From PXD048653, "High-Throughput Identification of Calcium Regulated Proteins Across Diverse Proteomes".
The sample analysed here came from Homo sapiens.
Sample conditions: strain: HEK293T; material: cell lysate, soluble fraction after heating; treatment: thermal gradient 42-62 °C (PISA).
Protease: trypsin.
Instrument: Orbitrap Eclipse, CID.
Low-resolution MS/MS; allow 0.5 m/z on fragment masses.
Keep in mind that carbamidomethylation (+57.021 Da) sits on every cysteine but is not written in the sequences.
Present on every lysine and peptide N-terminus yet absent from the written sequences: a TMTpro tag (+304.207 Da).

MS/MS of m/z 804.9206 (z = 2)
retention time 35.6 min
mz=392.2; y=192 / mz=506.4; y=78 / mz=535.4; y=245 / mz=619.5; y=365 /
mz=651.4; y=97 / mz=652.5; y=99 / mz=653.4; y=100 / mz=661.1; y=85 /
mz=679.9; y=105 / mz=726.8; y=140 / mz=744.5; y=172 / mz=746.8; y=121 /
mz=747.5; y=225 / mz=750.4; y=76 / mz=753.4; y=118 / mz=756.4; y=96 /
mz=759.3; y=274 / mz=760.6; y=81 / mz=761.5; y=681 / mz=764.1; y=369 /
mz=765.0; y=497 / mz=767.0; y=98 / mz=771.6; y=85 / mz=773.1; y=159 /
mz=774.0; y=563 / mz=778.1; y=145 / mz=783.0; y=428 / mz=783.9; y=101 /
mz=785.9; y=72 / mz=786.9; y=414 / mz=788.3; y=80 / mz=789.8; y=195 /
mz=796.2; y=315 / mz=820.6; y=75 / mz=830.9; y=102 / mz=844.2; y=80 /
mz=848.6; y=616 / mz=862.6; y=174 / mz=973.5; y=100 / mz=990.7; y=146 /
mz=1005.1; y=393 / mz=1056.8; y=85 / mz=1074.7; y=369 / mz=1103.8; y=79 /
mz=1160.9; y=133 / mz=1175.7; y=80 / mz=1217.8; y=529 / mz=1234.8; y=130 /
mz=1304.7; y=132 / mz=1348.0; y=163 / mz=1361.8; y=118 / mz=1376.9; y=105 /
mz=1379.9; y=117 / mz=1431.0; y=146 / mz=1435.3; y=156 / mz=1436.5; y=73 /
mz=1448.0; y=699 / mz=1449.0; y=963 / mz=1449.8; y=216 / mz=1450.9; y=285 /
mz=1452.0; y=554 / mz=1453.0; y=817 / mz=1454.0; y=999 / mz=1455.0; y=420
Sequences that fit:
1. SGGLQTPECLSR [near certain, 99%]
PTMs: only the fixed ones | Chemical formula: C60[13C]7H114N18[15N]2O23S | Theoretical neutral mass: 1607.8262 Da | Share of listed intensity explained: 27% | Backbone bonds with an ion: 7 of 11 | Precursor neutral mass: 1607.827 Da | Order not fixed by the main ion series: P7-E8, L10-R12
Fragment matches:
mz=392.2; y=192; assignment=b1 / mz=506.4; y=78; assignment=b3 / mz=535.4; y=245; assignment=y4 / mz=619.5; y=365; assignment=b4 /
mz=651.4; y=97; assignment=? / mz=652.5; y=99; assignment=? / mz=653.4; y=100; assignment=? / mz=661.1; y=85; assignment=? /
mz=679.9; y=105; assignment=? / mz=726.8; y=140; assignment=? / mz=744.5; y=172; assignment=? / mz=746.8; y=121; assignment=? /
mz=747.5; y=225; assignment=b5 / mz=750.4; y=76; assignment=? / mz=753.4; y=118; assignment=? / mz=756.4; y=96; assignment=? /
mz=759.3; y=274; assignment=? / mz=760.6; y=81; assignment=? / mz=761.5; y=681; assignment=y6 / mz=764.1; y=369; assignment=? /
mz=765.0; y=497; assignment=? / mz=767.0; y=98; assignment=? / mz=771.6; y=85; assignment=? / mz=773.1; y=159; assignment=? /
mz=774.0; y=563; assignment=? / mz=778.1; y=145; assignment=? / mz=783.0; y=428; assignment=? / mz=783.9; y=101; assignment=? /
mz=785.9; y=72; assignment=? / mz=786.9; y=414; assignment=? / mz=788.3; y=80; assignment=? / mz=789.8; y=195; assignment=? /
mz=796.2; y=315; assignment=parent-H2O 2+ / mz=820.6; y=75; assignment=a6 / mz=830.9; y=102; assignment=? / mz=844.2; y=80; assignment=? /
mz=848.6; y=616; assignment=b6 / mz=862.6; y=174; assignment=y7 / mz=973.5; y=100; assignment=y8-NH3 / mz=990.7; y=146; assignment=y8 /
mz=1005.1; y=393; assignment=? / mz=1056.8; y=85; assignment=? / mz=1074.7; y=369; assignment=b8 / mz=1103.8; y=79; assignment=y9 /
mz=1160.9; y=133; assignment=? / mz=1175.7; y=80; assignment=? / mz=1217.8; y=529; assignment=y11 / mz=1234.8; y=130; assignment=b9 /
mz=1304.7; y=132; assignment=? / mz=1348.0; y=163; assignment=? / mz=1361.8; y=118; assignment=? / mz=1376.9; y=105; assignment=? /
mz=1379.9; y=117; assignment=? / mz=1431.0; y=146; assignment=? / mz=1435.3; y=156; assignment=? / mz=1436.5; y=73; assignment=? /
mz=1448.0; y=699; assignment=? / mz=1449.0; y=963; assignment=? / mz=1449.8; y=216; assignment=? / mz=1450.9; y=285; assignment=? /
mz=1452.0; y=554; assignment=? / mz=1453.0; y=817; assignment=? / mz=1454.0; y=999; assignment=? / mz=1455.0; y=420; assignment=?